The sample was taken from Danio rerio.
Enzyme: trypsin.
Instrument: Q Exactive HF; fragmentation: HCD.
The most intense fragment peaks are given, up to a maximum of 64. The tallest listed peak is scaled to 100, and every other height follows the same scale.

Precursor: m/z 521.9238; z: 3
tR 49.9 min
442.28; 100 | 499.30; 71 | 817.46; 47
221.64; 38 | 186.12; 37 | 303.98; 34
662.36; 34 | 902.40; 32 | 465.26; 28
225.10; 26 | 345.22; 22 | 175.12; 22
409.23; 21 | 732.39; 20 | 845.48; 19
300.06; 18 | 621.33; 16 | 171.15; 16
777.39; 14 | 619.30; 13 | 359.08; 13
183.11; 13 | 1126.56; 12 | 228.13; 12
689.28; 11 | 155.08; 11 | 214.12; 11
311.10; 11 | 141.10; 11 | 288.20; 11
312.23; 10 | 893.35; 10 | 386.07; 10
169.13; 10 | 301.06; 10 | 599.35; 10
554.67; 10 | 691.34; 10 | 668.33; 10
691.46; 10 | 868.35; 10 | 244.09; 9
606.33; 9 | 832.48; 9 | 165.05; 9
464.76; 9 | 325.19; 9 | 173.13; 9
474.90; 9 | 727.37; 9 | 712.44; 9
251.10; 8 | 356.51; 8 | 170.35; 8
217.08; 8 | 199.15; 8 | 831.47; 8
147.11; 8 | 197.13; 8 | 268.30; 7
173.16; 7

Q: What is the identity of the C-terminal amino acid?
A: Residue: arginine (R).

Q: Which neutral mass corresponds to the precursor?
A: (m/z − 1.00728) × 3 = 1562.750 Da.

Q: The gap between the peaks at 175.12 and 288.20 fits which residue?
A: The separation is 113.08, consistent with leucine or isoleucine (L/I) at residue mass 113.08.

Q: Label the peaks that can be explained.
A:
175.12  y1 +R
288.20  y2 +L
345.22  y3 +G
442.28  y4 +P
221.64  y4^2+
499.30  y5 +G
662.36  y6 +Y
777.39  y7 +D
1126.56  y10 +TFT
214.12  b2 +NV
902.40  b8
186.12  a2

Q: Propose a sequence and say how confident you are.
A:
- NVSHTFTDYGPGLR (secure, 99%)